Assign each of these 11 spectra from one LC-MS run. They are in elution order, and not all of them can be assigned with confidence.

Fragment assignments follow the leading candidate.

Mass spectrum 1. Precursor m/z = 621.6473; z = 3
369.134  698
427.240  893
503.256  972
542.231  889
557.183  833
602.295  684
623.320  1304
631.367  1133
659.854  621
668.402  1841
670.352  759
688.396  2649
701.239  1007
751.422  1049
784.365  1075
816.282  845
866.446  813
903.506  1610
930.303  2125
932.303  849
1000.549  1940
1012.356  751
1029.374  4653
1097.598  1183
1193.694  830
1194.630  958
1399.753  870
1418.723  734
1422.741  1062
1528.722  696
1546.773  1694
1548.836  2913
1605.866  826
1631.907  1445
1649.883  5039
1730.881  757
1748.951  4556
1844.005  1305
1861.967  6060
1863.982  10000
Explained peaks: 542.231 (y4) | 602.295 (b6) | 784.365 (y6) | 866.446 (y16++) | 1546.773 (y14)
Best hit: MGKEGVHGGLINKKCYE [probable]
Modifications: none | Elemental formula: C80H131N23O24S2 | Precursor mass error: +1.2 ppm | Intensity explained: 7% | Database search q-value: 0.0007 | Taxon: Mus musculus | Neutral mass: 1861.920 Da

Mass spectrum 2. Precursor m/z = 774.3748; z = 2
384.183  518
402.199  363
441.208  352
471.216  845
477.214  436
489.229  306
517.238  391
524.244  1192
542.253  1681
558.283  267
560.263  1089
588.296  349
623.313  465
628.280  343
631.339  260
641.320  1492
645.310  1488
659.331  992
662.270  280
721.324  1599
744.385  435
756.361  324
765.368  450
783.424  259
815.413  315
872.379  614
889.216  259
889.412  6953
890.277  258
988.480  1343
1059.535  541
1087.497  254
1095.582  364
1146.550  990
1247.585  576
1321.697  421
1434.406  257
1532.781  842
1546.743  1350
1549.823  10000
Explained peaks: 384.183 (b5-H2O) | 402.199 (b5) | 471.216 (b6-H2O) | 489.229 (b6) | 542.253 (b7-H2O) | 560.263 (b7) | 588.296 (b13++) | 631.339 (a8) | 641.320 (b8-H2O) | 645.310 (internal-PAPNHQ) | 659.331 (b8) | 721.324 (y6) | 765.368 (precursor-H2O++) | 872.379 (y8-NH3) | 889.412 (y8) | 988.480 (y9) | 1059.535 (y10) | 1146.550 (y11) | 1247.585 (y12)
Best hit: SAAATSAVPAPNHQPE [probable]
Modifications: none | Elemental formula: C65H102N20O24 | Precursor mass error: -1.6 ppm | Intensity explained: 54% | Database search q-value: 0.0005 | Taxon: Mus musculus | Neutral mass: 1546.735 Da

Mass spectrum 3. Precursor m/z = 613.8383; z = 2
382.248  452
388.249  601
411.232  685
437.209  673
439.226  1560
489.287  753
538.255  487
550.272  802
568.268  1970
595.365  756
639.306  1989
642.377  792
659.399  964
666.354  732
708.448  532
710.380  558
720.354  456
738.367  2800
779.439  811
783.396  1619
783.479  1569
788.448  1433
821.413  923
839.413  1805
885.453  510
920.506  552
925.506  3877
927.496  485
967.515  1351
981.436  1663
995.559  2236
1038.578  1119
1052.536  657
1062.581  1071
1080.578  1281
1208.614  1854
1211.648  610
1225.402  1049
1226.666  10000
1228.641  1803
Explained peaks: 388.249 (y3) | 411.232 (a4) | 437.209 (internal-HEAV) | 439.226 (b4) | 550.272 (b5-H2O) | 568.268 (b5) | 639.306 (b6) | 642.377 (y6-NH3) | 659.399 (y6) | 710.380 (a7) | 720.354 (b7-H2O) | 738.367 (b7) | 788.448 (y7) | 821.413 (b8-H2O) | 839.413 (b8) | 925.506 (y8) | 967.515 (b9) | 1038.578 (y9) | 1062.581 (b10-H2O) | 1080.578 (b10) | 1226.666 (precursor)
Best hit: TSIHEAVTKIQ [secure]
Modifications: none | Elemental formula: C53H91N15O18 | Precursor mass error: -3.8 ppm | Intensity explained: 66% | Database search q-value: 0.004 | Taxon: Mus musculus | Neutral mass: 1225.662 Da

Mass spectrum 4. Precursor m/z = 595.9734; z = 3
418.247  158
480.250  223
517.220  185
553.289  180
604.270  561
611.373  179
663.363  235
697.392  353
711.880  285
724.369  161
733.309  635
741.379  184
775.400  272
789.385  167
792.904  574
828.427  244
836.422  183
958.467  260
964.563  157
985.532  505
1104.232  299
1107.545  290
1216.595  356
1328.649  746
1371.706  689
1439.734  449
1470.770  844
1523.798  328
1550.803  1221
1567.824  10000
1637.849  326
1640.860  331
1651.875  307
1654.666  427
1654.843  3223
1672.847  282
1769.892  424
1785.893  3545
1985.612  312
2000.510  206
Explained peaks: 775.400 (y13-H2O++) | 828.427 (b8) | 958.467 (y7) | 1371.706 (y11) | 1470.770 (y12) | 1550.803 (y13-NH3) | 1567.824 (y13) | 1654.843 (y14) | 1785.893 (precursor)
Best hit: MSPVGRVTPKEWRDQ [probable]
Modifications: none | Elemental formula: C77H124N24O23S | Precursor mass error: -0.5 ppm | Intensity explained: 67% | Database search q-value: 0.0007 | Taxon: Mus musculus | Neutral mass: 1784.898 Da

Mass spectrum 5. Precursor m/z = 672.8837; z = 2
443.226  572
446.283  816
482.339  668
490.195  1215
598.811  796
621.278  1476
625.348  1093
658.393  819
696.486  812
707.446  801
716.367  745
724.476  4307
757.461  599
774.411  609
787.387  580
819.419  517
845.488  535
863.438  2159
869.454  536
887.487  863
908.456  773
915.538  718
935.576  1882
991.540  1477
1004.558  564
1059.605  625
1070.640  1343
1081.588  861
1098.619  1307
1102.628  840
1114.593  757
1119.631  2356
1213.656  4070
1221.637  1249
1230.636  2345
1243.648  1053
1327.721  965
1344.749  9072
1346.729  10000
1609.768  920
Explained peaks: 482.339 (b4) | 598.811 (b10-NH3++) | 621.278 (y5) | 696.486 (a6) | 707.446 (b6-NH3) | 724.476 (b6) | 863.438 (y7) | 935.576 (b8) | 1070.640 (a9) | 1081.588 (b9-NH3) | 1098.619 (b9) | 1114.593 (y9-H2O) | 1213.656 (b10) | 1344.749 (precursor)
Best hit: VILRKNPNYDL [probable]
Modifications: none | Elemental formula: C61H101N17O17 | Precursor mass error: -2.4 ppm | Intensity explained: 48% | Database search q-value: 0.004 | Taxon: Mus musculus | Neutral mass: 1343.753 Da

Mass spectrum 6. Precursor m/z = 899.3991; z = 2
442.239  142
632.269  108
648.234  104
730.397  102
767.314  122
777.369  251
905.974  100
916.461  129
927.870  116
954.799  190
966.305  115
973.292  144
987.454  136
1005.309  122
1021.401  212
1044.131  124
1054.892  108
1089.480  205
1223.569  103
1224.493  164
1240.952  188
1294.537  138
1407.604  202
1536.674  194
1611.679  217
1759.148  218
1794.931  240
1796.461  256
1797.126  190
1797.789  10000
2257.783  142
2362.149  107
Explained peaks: 777.369 (y7) | 1294.537 (b12) | 1407.604 (b13) | 1536.674 (b14) | 1797.789 (precursor)
Best hit: GEFSEAREDMAALEKD [probable]
Modifications: none | Elemental formula: C74H116N20O30S | Precursor mass error: -2.8 ppm | Intensity explained: 72% | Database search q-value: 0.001 | Neutral mass: 1796.784 Da

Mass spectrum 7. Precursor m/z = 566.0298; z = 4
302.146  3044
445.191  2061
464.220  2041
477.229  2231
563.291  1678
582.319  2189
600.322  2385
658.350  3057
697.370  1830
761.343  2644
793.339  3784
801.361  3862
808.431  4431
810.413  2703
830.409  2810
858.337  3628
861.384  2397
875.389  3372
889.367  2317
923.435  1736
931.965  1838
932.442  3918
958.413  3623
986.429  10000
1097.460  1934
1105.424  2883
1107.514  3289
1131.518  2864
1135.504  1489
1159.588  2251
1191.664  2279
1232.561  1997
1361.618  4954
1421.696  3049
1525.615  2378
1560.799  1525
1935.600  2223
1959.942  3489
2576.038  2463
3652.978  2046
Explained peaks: 302.146 (y2) | 658.350 (y5) | 801.361 (b8) | 931.965 (y16-H2O++) | 932.442 (y16-NH3++) | 986.429 (b10) | 1232.561 (b12) | 1959.942 (b18)
Best hit: PPDAEGPHGQFVQDKKVEPW [probable]
Modifications: none | Elemental formula: C103H149N27O31 | Precursor mass error: -0.5 ppm | Intensity explained: 27% | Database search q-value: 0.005 | Taxon: Mus musculus | Neutral mass: 2260.090 Da

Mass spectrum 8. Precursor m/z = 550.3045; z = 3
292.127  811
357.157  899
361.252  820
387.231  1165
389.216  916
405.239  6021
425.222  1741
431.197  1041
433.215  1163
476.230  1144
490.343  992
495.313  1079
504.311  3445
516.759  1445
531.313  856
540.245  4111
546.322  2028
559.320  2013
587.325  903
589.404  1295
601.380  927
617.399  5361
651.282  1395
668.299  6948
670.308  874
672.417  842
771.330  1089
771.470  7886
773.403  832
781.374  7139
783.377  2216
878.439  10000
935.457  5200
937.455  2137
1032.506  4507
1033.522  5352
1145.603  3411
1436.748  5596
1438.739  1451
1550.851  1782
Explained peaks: 425.222 (y3) | 504.311 (b4) | 516.759 (y9++) | 540.245 (y4) | 546.322 (b10-H2O++) | 589.404 (a5) | 617.399 (b5) | 651.282 (y5-NH3) | 668.299 (y5) | 771.470 (b7) | 781.374 (y6) | 878.439 (y7) | 935.457 (y8) | 1032.506 (y9) | 1145.603 (y10) | 1436.748 (y12)
Best hit: VIKYLPGPLQDMFK [uncertain] / VLKYLPGPLQDMFK [uncertain]
The sequence fits with Ile and with Leu.
Neutral mass: 1647.892 Da

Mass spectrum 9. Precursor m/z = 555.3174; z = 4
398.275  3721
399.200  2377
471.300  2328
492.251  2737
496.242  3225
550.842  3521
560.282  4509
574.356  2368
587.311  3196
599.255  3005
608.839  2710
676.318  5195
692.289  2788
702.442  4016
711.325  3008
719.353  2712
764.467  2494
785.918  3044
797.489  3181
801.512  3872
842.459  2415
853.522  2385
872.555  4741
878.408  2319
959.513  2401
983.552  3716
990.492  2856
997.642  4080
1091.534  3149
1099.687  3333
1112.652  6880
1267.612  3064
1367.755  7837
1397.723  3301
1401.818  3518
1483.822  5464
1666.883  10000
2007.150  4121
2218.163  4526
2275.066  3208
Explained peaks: 560.282 (b5-NH3) | 574.356 (y6) | 702.442 (y7) | 801.512 (y8) | 842.459 (b16-H2O++) | 872.555 (y9) | 1099.687 (y11)
Best hit: KMFGIDKDAIVQAVKGLVTKG [probable]
Modifications: none | Elemental formula: C100H172N26O28S | Precursor mass error: -6.8 ppm | Intensity explained: 17% | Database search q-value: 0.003 | Taxon: Mus musculus | Neutral mass: 2217.240 Da

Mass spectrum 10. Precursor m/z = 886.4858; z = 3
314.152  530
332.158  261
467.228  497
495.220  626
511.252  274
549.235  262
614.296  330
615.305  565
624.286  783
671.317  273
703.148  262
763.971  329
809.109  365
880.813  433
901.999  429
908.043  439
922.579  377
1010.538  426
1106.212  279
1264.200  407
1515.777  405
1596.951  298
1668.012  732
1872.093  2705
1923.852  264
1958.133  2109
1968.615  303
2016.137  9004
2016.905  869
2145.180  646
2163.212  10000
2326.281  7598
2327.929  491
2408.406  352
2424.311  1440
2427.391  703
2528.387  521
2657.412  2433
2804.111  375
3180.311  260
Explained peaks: 314.152 (b3-H2O) | 332.158 (b3) | 467.228 (a4) | 495.220 (b4) | 511.252 (internal-TVYF) | 624.286 (b5-H2O) | 880.813 (precursor-NH3+++) | 908.043 (y15++) | 922.579 (y7) | 1596.951 (y13) | 1668.012 (y14) | 1872.093 (y16) | 2016.137 (y18) | 2145.180 (y19-H2O) | 2163.212 (y19) | 2326.281 (y20) | 2657.412 (precursor)
Best hit: MTVYFGSGFAAPFFIVRHQLLKK [probable]
Modifications: none | Elemental formula: C129H193N31O28S | Precursor mass error: +0.1 ppm | Intensity explained: 76% | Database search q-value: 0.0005 | Taxon: Mus musculus | Neutral mass: 2656.436 Da

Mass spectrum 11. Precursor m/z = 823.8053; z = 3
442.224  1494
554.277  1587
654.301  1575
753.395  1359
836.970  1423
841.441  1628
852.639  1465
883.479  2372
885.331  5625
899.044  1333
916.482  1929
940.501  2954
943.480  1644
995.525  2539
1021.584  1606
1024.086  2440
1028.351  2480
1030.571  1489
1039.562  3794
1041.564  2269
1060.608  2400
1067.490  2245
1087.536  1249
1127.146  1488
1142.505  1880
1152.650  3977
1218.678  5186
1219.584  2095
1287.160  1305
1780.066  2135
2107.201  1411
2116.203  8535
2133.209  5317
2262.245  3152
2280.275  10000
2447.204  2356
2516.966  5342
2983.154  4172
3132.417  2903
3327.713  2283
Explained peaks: 442.224 (internal-NEVV) | 841.441 (b8) | 940.501 (b9) | 1021.584 (b10-H2O) | 1024.086 (b20++) | 1039.562 (b10) | 1060.608 (y10) | 1152.650 (b11) | 1218.678 (y12) | 2116.203 (b21-H2O)
Best hit: ASKPTLNEVVIVSAIRTPIGSFLG [probable]
Modifications: none | Elemental formula: C112H189N29O33 | Precursor mass error: -2.5 ppm | Intensity explained: 30% | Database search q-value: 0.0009 | Taxon: Mus musculus | Neutral mass: 2468.394 Da

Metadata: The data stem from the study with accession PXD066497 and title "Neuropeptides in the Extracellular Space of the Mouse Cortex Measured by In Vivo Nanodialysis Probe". The sample was taken from Mus musculus. Neuropeptides in the extracellular space of mouse primary somatosensory cortex were sampled in vivo with a membrane-free silicon nanodialysis probe and analysed by LC-MS (DDA-PASEF discovery, PRM-PASEF targeted). Somatosensory cortex tissue extracts were analysed by DDA to build a spectral library and to compare peptides with local mRNA expression. Dialysate: collected in capillaries, C18 ZipTip cleanup. Tissue: three-step extraction (water, acidified acetone, 0.25% formic acid). nanoElute C18 column (75 µm x 150 mm), 0.1% formic acid/acetonitrile gradient, timsTOF Pro, DDA-PASEF or PRM-PASEF. The experiment did not involve protease digestion of the sample. The data come from timsTOF Pro.